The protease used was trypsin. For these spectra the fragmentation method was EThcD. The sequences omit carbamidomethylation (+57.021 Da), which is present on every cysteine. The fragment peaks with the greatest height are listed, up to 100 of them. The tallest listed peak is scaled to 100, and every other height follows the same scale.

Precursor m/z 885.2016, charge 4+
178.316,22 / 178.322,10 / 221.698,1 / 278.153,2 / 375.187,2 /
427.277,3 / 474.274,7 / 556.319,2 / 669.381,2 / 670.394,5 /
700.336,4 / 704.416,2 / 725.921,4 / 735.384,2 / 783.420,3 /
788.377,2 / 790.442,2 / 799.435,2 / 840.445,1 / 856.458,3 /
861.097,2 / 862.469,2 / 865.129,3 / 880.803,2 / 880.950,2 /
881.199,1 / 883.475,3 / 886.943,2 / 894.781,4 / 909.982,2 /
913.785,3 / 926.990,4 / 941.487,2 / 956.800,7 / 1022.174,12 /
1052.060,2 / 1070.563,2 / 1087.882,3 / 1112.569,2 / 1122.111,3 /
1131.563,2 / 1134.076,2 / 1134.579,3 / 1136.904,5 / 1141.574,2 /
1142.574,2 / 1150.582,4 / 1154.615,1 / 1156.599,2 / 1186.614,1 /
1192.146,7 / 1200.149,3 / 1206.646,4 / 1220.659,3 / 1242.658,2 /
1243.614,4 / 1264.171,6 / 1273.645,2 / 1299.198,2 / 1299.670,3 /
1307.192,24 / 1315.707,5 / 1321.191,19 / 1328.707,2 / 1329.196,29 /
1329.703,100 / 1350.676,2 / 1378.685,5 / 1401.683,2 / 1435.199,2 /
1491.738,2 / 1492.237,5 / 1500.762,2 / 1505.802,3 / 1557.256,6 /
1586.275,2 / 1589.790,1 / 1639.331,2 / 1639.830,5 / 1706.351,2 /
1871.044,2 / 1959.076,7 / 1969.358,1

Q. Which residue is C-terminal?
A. Lysine [K].

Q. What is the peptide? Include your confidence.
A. VRPGEKVPVDGSVLEGESAVDESMLTGEPVPVMK
Estimated probability: 0.99
Alternative assignments: none close

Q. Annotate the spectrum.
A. 278.153 = y2, 427.277 = c4, 474.274 = y4, 556.319 = c5, 669.381 = c13 2+, 670.394 = y6, 725.921 = c14 2+, 783.420 = z7, 790.442 = c15 2+, 799.435 = y7, 840.445 = z8, 856.458 = y8, 861.097 = b25 3+, 880.950 = precursor-NH3 4+, 881.199 = precursor-NH3 4+ iso1, 883.475 = c17 2+, 894.781 = b26 3+, 913.785 = b27 3+, 926.990 = c18 2+, 941.487 = z9, 956.800 = b28 3+, 1022.174 = b30 3+, 1134.076 = c22 2+, 1134.579 = c22 2+ iso1, 1136.904 = c33 3+, 1141.574 = z33 3+, 1186.614 = z11+H, 1273.645 = z12+H, 1378.685 = c27 2+, 1401.683 = z13, 1491.738 = c29 2+, 1492.237 = z29 2+, 1589.790 = c31 2+, 1639.331 = c32 2+, 1639.830 = c32 2+ iso1

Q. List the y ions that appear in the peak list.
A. y2, y4, y6, y7 and y8.